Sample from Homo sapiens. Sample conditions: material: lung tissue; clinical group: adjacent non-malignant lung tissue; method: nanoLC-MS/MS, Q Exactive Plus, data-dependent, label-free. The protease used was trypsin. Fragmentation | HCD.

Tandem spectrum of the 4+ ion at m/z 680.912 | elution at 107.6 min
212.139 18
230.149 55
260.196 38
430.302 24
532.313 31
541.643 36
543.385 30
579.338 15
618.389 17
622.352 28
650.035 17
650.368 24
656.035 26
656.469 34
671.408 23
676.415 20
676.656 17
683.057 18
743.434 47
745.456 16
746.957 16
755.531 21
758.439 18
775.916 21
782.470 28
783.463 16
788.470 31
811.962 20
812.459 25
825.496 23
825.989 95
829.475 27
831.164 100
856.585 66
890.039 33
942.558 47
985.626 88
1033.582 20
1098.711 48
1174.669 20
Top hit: TKKELASALKSALSGHLETVILGLLK (99%)
Elemental formula: C123H218N32O36 | Matched intensity: 86% | Precursor neutral mass: 2719.619 Da
Fragment annotation:
- y(24)^3, 831.164
- y(16)^2, 825.989
- y(9), 985.626
- y(8), 856.585
- b(2), 230.149
- y(10), 1098.711
- b(15)^2, 743.434
- b(9), 942.558
- y(2), 260.196
- b(16)^3, 541.643
- y(6), 656.469
- y(17)^2, 890.039
- y(23)^3, 788.470
- y(5), 543.385
- y(15)^2, 782.470
- b(18)^3, 622.352
- b(8), 829.475
- b(19)^3, 656.035
- b(16)^2 13C, 812.459
- y(4), 430.302
- b(6), 671.408
- y(7), 755.531
- b(23)^2, 1174.669
- b(16)^2, 811.962
- precursor-H2O^4, 676.415
- b(2)-H2O, 212.139
- b(7), 758.439
- y(11)^2, 618.389
- precursor-NH3^4, 676.656
- y(14)^2, 746.957
- y(22)^3, 745.456